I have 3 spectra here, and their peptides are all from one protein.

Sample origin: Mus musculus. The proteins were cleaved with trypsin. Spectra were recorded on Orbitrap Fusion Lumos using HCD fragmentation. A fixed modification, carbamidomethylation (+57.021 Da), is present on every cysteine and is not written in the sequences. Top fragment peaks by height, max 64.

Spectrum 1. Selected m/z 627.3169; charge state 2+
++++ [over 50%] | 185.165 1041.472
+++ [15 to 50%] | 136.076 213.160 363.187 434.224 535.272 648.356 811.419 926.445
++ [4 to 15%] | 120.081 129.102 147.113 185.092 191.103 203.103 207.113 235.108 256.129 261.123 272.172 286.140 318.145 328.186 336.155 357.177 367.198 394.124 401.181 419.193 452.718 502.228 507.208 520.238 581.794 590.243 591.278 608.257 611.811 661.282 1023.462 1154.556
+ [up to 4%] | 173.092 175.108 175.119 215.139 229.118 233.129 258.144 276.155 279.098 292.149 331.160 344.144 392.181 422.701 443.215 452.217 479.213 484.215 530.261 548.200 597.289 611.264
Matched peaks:
m/z 147.113: y1 +K
m/z 276.155: y2 +E
m/z 363.187: y3 +S
m/z 434.224: y4 +A
m/z 535.272: y5 +T
m/z 648.356: y6 +L
m/z 811.419: y7 +Y
m/z 926.445: y8 +D
m/z 1041.472: y9 +N(deam)
m/z 1154.556: y10 +I
m/z 213.160: b2 +VI
m/z 328.186: b3 +N(deam)
m/z 443.215: b4 +D
m/z 129.102: y1-H2O
m/z 258.144: y2-H2O
m/z 1023.462: y9-H2O
m/z 185.165: a2
m/z 173.092: internal TA
m/z 215.139: internal LT
m/z 229.118: internal IN(deam)
m/z 279.098: internal DY
m/z 344.144: internal IN(deam)D
m/z 392.181: internal DYL
m/z 394.124: internal N(deam)DY
m/z 507.208: internal IN(deam)DY
m/z 136.076: Y immonium
Candidate: VIN(deam)DYLTASEK
Chance of being right: 99%

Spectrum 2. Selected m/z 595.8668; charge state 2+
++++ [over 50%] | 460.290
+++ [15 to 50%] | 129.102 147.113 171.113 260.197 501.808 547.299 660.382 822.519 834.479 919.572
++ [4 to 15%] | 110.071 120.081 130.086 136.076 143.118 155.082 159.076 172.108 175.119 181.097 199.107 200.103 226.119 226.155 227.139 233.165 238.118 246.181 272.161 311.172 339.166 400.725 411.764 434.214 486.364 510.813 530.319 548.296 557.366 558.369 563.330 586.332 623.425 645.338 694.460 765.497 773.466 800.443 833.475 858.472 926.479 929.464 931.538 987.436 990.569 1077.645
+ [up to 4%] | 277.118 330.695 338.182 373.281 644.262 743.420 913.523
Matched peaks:
m/z 147.113: y1 +K
m/z 260.197: y2 +I
m/z 373.281: y3 +I
m/z 486.364: y4 +L
m/z 623.425: y5 +H
m/z 694.460: y6 +A
m/z 765.497: y7 +A
m/z 822.519: y8 +G
m/z 411.764: y8²⁺
m/z 919.572: y9 +P
m/z 460.290: y9²⁺
m/z 510.813: y10²⁺ +T
m/z 1077.645: y11 +G
m/z 171.113: b2 +LG
m/z 272.161: b3 +T
m/z 931.538: b10
m/z 129.102: y1-H2O
m/z 130.086: y1-NH3
m/z 501.808: y10-H2O²⁺
m/z 530.319: y11-H2O²⁺
m/z 800.443: b9-H2O
m/z 400.725: b9-H2O²⁺
m/z 913.523: b10-H2O
m/z 143.118: a2
m/z 155.082: internal PG
m/z 159.076: internal GT
m/z 181.097: internal TP-H2O
m/z 199.107: internal TP
m/z 200.103: internal GAA
m/z 226.119: internal PGA
m/z 434.214: internal PGAAH
m/z 547.299: internal PGAAHL
m/z 110.071: H immonium
Candidate: LGTPGAAHLIIK
Chance of being right: 99%

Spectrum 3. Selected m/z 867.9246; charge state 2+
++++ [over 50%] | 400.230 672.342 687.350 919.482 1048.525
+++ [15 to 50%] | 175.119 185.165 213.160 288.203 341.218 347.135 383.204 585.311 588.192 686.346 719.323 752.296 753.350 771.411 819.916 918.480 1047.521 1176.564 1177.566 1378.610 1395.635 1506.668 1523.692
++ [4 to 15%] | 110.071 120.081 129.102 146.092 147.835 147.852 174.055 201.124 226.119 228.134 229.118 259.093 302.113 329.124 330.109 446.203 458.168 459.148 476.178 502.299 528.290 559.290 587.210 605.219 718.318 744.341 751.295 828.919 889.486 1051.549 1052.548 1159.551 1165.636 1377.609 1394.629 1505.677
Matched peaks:
m/z 175.119: y1 +R
m/z 400.230: y3 +PQ
m/z 528.290: y4 +Q
m/z 585.311: y5 +G
m/z 672.342: y6 +S
m/z 771.411: y7 +V
m/z 918.480: y8 +F
m/z 1047.521: y9 +E
m/z 1176.564: y10 +E
m/z 1394.629: y11 +W(diox)
m/z 213.160: b2 +LV
m/z 341.218: b3 +Q
m/z 559.290: b4 +W(diox)
m/z 383.204: y3-NH3
m/z 1377.609: y11-NH3
m/z 1505.677: y12-NH3
m/z 185.165: a2
m/z 226.119: internal QP
m/z 228.134: internal VQ
m/z 259.093: internal EE
m/z 347.135: internal QW(diox)
m/z 446.203: internal VQW(diox)
m/z 458.168: internal QW(diox)E-H2O
m/z 476.178: internal QW(diox)E
m/z 605.219: internal QW(diox)EE
m/z 120.081: F immonium
Candidate: LVQW(diox)EEFVSGQPQR
Chance of being right: 90%

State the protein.
Biogenesis of lysosome-related organelles complex 1 subunit 5 (Bloc1s5, Q8R015).

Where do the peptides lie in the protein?
LGTPGAAHLIIK (24-35), VINDYLTASEK (127-137), LVQWEEFVSGQPQR (140-153).

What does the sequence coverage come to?
20%, that is 37 of 185 residues.